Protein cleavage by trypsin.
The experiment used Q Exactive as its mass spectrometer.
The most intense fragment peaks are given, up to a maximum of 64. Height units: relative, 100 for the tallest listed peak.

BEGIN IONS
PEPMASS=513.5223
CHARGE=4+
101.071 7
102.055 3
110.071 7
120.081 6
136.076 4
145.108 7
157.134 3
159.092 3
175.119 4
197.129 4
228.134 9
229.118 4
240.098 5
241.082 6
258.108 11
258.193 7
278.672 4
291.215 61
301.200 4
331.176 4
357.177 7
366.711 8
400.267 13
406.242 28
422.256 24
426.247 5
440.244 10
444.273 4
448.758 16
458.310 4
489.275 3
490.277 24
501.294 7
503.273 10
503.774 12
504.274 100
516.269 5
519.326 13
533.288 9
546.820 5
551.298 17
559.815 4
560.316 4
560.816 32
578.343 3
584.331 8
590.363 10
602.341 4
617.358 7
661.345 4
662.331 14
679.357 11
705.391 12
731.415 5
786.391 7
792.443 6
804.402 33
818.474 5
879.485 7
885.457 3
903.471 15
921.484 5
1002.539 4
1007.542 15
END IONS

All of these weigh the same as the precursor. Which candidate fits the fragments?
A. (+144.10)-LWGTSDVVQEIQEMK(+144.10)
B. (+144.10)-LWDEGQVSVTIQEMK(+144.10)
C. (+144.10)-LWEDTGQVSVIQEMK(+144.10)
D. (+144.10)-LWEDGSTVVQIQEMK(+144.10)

A ((+144.10)-LWGTSDVVQEIQEMK(+144.10)). Matched b and y fragment ions: 13 for A, 8 for B, 8 for C and 9 for D.

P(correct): 0.99
Labelled peaks: 101.071 = imm. Q, 102.055 = imm. E, 145.108 = intact tag, 159.092 = imm. W, 258.193 = b1, 291.215 = y1, 331.176 = y4-H2O++, 357.177 = int(VQE), 422.256 = y2, 444.273 = b2, 501.294 = b3, 516.269 = y7-H2O++, 533.288 = y3-H2O, 551.298 = y3, 584.331 = b4-H2O, 602.341 = b4, 661.345 = y4-H2O, 662.331 = y4-NH3, 679.357 = y4, 786.391 = b6-H2O, 792.443 = y5, 804.402 = b6, 885.457 = b7-H2O, 903.471 = b7, 921.484 = y6, 1002.539 = b8